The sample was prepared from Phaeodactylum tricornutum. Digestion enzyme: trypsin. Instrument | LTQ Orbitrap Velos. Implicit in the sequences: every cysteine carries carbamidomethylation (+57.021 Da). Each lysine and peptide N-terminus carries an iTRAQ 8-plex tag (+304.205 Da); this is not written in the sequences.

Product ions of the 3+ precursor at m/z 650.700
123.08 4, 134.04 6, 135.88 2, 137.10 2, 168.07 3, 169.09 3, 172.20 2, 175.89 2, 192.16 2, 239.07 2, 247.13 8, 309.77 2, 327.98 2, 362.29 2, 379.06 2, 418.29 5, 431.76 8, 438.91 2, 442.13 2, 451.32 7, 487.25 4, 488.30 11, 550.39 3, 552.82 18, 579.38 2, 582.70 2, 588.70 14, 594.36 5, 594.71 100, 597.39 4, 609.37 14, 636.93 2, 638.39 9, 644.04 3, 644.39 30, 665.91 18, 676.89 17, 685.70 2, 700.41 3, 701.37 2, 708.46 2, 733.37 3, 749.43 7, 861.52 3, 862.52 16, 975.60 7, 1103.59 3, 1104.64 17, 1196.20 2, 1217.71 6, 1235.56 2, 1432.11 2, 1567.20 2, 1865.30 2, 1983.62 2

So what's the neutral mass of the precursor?
(m/z − 1.00728) × 3 = 1949.078 Da.

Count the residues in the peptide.
16 residues.

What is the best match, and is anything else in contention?
ITTELIEIISGASALD - 0.99

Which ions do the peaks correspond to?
{"134.04": "y1", "247.13": "y2", "733.37": "y8", "418.29": "b1", "749.43": "b4", "862.52": "b5", "975.60": "b6", "1104.64": "b7", "1217.71": "b8"}

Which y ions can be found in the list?
y1, y2 and y8.

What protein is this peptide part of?
ATP synthase subunit gamma, mitochondrial (PHATRDRAFT_18398, B7FTE2), residues 289 to 304.

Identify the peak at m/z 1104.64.
m/z 1104.64 is b7: the first 7 residues (ITTELIE), charge 1+.

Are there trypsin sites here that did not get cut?
None.